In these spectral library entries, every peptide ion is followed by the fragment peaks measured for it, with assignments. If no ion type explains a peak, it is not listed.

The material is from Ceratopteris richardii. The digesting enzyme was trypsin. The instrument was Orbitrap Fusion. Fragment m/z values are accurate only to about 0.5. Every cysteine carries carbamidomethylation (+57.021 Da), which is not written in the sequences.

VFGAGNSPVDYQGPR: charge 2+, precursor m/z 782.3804
329.17 12 y3
616.31 13 b7-NH3
620.23 27 y5
650.42 33 y13-H2O++
659.46 34 y13++
773.12 100 prec-H2O++
931.45 77 y8
932.48 26 y8 iso1
1018.48 28 y9
1019.38 21 y9 iso1
1132.56 12 y10
1189.51 21 y11
1190.41 17 y11 iso1
Confidence: 99%